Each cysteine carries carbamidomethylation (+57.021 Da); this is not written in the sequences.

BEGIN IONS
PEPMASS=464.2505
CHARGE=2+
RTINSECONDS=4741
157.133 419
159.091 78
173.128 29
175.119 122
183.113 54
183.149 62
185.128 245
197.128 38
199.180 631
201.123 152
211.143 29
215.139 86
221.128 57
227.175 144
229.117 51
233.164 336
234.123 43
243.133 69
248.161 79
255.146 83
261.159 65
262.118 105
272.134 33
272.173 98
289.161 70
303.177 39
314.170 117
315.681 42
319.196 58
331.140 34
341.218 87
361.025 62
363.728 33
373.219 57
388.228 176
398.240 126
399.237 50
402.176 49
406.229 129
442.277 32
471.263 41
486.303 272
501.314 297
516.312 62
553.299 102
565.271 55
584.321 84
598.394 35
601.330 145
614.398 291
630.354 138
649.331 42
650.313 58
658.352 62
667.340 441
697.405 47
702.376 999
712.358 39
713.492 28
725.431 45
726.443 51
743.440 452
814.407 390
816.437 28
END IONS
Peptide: IFNFSATK
How sure: 99%
PTMs: none; Elemental formula: C44H66N10O12; Calculated monoisotopic mass: 926.4862 Da; Taxon: Aquifex aeolicus; Observed mass: 926.486 Da; Residues whose order the peaks leave open: T7-K8
Peak labels: 248.16 = y2 +TK; 319.20 = y3 +A; 406.23 = y4 +S; 553.30 = y5 +F; 667.34 = y6 +N; 814.41 = y7 +F; 261.16 = b2 +IF; 649.33 = y6-H2O; 650.31 = y6-NH3; 233.16 = a2
Probably mixed in: ALEIIVNR [z=2] - 175.12 = y1; 185.13 = b2; 289.16 = y2; 314.17 = b3; 388.23 = y3; 501.31 = y4; 614.40 = y5; 743.44 = y6

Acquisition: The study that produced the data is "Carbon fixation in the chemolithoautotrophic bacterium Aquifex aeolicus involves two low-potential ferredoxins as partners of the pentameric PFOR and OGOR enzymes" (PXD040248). Species: Aquifex aeolicus. Experimental condition: strain: VF5; material: cells; medium: SME mineral medium with thiosulfate under H2/CO2; time: late exponential phase; extract: total protein extract (5% SDS), S-Trap digestion. Enzyme: trypsin. Fragment spectra were generated by HCD and measured on Q Exactive.